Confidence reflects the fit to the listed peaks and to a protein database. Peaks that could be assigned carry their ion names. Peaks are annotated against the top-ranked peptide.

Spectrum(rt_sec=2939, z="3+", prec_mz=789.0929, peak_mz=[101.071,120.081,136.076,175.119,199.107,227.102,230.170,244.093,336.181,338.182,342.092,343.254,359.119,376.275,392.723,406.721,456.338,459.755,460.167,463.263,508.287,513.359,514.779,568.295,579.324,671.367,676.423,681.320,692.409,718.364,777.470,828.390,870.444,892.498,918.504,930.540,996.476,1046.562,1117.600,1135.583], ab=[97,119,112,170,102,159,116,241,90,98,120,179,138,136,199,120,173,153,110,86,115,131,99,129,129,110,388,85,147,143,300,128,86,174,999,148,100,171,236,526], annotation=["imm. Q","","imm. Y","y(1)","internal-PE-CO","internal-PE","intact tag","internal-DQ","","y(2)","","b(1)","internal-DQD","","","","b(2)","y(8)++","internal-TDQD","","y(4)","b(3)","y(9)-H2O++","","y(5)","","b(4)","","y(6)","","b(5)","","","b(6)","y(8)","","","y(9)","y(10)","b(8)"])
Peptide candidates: {"[TMT6plex]-IIGYTDQDIAQPELAAVYR": "99%"}
Modified residues: a TMT 6/10/11-plex tag on the N-terminus
Molecular formula: C104[13C]4H170N25[15N]O33
Theoretical neutral mass: 2364.2528 Da
Explained intensity: 75%
Cleavages seen: 15 of 18
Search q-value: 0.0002
Precursor neutral mass: 2364.257 Da

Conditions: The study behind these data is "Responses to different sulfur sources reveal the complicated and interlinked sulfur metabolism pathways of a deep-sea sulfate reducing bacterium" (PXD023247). This sample is of Oceanidesulfovibrio marinus origin. Peptides were generated by digestion with trypsin. Instrument: Q Exactive Plus, HCD.